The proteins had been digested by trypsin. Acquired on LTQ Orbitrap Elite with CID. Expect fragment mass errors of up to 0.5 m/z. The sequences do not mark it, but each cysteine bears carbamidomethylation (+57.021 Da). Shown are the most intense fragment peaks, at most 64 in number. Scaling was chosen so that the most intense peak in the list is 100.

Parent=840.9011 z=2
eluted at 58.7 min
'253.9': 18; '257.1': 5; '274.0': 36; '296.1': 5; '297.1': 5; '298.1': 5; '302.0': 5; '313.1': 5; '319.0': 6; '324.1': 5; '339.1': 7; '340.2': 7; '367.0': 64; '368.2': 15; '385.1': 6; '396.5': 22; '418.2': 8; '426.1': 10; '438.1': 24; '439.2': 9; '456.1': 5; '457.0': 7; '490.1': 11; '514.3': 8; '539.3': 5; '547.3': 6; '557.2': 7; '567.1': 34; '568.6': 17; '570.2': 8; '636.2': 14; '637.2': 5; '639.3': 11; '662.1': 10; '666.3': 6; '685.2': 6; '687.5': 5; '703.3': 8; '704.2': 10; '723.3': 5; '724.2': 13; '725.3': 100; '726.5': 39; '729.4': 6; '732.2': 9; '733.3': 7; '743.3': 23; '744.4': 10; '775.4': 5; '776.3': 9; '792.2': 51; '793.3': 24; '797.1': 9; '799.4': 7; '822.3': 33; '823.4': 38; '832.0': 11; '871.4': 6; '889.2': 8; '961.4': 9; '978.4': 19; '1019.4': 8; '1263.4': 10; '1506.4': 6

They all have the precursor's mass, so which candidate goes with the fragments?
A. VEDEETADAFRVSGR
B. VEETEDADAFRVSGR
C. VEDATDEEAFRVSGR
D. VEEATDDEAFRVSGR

Final answer: B, VEETEDADAFRVSGR.

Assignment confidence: 99%
Peak labels: y3-NH3 = 302.0, y3 = 319.0, y4 = 418.2, y9(2+) = 490.1, y10(2+) = 547.3, y5-NH3 = 557.2, b5-H2O = 570.2, b6-H2O = 685.2, b13(2+) = 725.3, y7-NH3 = 775.4, y7 = 792.2, y7 isotope = 793.3, precursor-H2O(2+) = 832.0, b8-H2O = 871.4, b8 = 889.2, y9-NH3 = 961.4, y9 = 978.4, b11 = 1263.4